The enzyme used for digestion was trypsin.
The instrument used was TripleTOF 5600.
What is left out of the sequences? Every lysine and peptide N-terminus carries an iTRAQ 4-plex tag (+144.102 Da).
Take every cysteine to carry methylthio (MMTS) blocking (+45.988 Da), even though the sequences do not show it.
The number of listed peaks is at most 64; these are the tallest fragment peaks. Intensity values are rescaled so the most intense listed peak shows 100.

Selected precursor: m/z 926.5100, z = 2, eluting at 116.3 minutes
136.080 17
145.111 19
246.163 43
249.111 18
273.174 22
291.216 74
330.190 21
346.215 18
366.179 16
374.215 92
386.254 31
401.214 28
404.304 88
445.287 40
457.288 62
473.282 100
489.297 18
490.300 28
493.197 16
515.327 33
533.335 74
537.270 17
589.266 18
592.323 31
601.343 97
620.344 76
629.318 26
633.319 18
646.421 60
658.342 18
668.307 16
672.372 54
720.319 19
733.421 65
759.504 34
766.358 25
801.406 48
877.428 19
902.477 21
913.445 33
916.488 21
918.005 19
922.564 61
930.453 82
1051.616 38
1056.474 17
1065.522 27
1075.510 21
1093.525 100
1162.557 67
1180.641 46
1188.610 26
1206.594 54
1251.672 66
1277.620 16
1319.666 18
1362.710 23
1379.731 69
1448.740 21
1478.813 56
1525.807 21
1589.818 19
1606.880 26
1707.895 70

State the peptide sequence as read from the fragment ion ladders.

Charge 2+ and m/z 926.5100 put the neutral mass of the precursor at 1851.005 Da.

The y series goes from the C-terminus, and its starting value is water plus a proton (19.018):
y1 291.216: +272.198 = K(+144.10)
y2 404.304: +113.088 = L/I
y3 533.335: +129.031 = E
y4 646.421: +113.086 = L/I
y5 759.504: +113.083 = L/I
y6 922.564: +163.060 = Y
y7 1051.616: +129.052 = E
y8 1180.641: +129.025 = E
y9 1251.672: +71.031 = A
y10 1379.731: +128.059 = Q
y11 1478.813: +99.082 = V
y12 1606.880: +128.067 = Q
Remainder from the last y ion to MH+: 245.13 = T with the terminal +144.10

Series: b; read from: N-terminus; start: a proton (1.007):
b2 374.215: +373.208 = a gap that could be Q + T, after taking off the terminal +144.10
b3 473.282: +99.067 = V
b4 601.343: +128.061 = Q
b5 672.372: +71.029 = A
b6 801.406: +129.034 = E
b7 930.453: +129.047 = E
b8 1093.525: +163.072 = Y
b9 1206.594: +113.069 = L/I
b10 1319.666: +113.072 = L/I
Step from the last b ion to MH+ less water: 514.34 = a gap, not read here

Match = TQVQAEEYILELK, mass (calc.) = 1851.023 Da. The masses do not tell L from I, so that choice is not read from the ladders.

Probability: 99%
Peak annotations: 1093.525 b8, 473.282 b3, 601.343 b4, 374.215 b2, 404.304 y2, 930.453 b7, 533.335 y3, 291.216 y1, 1379.731 y10, 1251.672 y9, 922.564 y6, 646.421 y4, 1478.813 y11, 672.372 b5, 1206.594 b9, 801.406 b6, 1180.641 y8, 445.287 a3, 1051.616 y7, 759.504 y5, 913.445 b7-NH3, 515.327 y3-H2O, 1065.522 a8, 1188.610 b9-H2O, 1606.880 y12, 1362.710 y10-NH3, 1075.510 b8-H2O, 1448.740 b11, 1589.818 y12-NH3, 918.005 p-NH3²⁺, 1319.666 b10, 346.215 a2